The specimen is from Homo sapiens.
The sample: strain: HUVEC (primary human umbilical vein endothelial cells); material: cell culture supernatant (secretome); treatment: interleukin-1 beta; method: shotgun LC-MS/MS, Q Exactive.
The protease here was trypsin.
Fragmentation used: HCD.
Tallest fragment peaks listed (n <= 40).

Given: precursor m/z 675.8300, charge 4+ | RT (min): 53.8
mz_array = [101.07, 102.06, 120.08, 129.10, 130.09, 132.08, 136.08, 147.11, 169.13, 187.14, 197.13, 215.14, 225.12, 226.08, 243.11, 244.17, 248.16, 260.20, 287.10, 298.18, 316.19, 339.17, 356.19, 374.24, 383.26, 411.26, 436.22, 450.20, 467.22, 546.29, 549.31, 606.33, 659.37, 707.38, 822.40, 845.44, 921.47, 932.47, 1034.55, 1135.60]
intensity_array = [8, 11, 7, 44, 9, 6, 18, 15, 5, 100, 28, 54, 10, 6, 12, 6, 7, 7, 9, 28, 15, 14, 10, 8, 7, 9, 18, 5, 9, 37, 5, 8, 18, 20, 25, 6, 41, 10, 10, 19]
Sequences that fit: {"ELNQLEDKYDKDYLSGELGDNLK with an M+1 precursor": 0.90}
PTMs: none
Monoisotopic mass: 2698.2974 Da
Explained intensity: 43%
Cleavages seen: 7 of 22
Source protein: Fibrillin-1 (FBN1, P35555)
Position in protein: 2841-2863
Fragment matches: y1 = 147.11, y2 = 260.20, y3 = 374.24, y5 = 546.29, y6 = 659.37, y8 = 845.44, y9 = 932.47, y1-H2O = 129.10, y1-NH3 = 130.09, b2-H2O = 225.12, b3-H2O = 339.17, b4-H2O = 467.22, a1 = 102.06, a2 = 215.14, internal GDN = 287.10, internal LNQ = 356.19, Q immonium = 101.07, Y immonium = 136.08